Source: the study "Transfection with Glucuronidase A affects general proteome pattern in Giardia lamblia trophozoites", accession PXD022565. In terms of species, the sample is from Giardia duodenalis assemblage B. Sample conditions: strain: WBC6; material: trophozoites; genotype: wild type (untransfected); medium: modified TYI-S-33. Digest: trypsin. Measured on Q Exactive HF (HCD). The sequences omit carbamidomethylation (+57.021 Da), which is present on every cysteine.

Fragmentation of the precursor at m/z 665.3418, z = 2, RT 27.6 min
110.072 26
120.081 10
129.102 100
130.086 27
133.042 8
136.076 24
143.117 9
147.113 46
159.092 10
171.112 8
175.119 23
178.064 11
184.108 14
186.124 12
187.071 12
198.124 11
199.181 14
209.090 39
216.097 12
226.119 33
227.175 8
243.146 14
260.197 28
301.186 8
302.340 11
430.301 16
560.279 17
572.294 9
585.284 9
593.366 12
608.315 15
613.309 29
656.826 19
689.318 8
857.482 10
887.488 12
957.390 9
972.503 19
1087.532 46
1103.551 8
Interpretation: NKDDTYYGIIK
Estimated confidence: fairly confident, 90%
Molecular formula: C60H92N14O20; Monoisotopic mass: 1328.6612 Da; Share of listed intensity explained: 60%; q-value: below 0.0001; Measured neutral mass: 1328.669 Da; Order not fixed by the main ion series: T5-Y6
Peak assignments:
m/z 129.102: y1-18
m/z 130.086: y1-17
m/z 136.076: imm(Y)
m/z 143.117: internal GI-28
m/z 147.113: y1
m/z 171.112: internal GI
m/z 199.181: internal II-28
m/z 226.119: b2-17
m/z 227.175: internal II
m/z 243.146: b2
m/z 260.197: y2
m/z 430.301: y4
m/z 593.366: y5
m/z 608.315: y10^2+
m/z 656.826: precursor-17^2+
m/z 857.482: y7
m/z 957.390: b8
m/z 972.503: y8
m/z 1087.532: y9